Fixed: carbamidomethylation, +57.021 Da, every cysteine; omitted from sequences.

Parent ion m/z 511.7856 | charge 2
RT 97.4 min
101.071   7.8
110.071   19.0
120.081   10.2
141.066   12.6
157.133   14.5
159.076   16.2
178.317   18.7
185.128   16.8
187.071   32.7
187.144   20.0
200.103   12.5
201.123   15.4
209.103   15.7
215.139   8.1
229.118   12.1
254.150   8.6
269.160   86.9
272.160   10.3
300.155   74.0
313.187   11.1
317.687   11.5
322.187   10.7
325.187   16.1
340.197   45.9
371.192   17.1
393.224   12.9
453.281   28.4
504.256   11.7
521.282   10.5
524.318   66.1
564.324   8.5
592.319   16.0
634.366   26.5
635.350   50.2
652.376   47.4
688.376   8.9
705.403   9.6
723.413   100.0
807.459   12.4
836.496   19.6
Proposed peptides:
* ADLAQALAHI (confidence 99%)
Chemical formula: C45H75N13O14
Calculated monoisotopic mass: 1021.5556 Da
Peak identities:
269.160: y2
340.197: y3
453.281: y4
524.318: y5
652.376: y6
723.413: y7
836.496: y8
187.071: b2
300.155: b3
371.192: b4
322.187: y3-H2O
635.350: y6-NH3
159.076: a2
272.160: a3
157.133: internal-LA-CO
185.128: internal-LA
200.103: internal-AQ
201.123: internal-DL-CO
209.103: internal-AH
229.118: internal-DL
313.187: internal-LAQ
393.224: internal-ALAH
101.071: Imm-Q
110.071: Imm-H

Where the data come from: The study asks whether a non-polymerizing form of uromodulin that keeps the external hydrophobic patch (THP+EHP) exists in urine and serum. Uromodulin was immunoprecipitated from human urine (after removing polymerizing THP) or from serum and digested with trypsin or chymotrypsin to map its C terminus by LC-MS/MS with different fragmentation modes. Sample conditions: organism: Homo sapiens; method: Orbitrap Fusion Lumos, trypsin digest, EThcD. Digested with trypsin. Precursors were fragmented using HCD.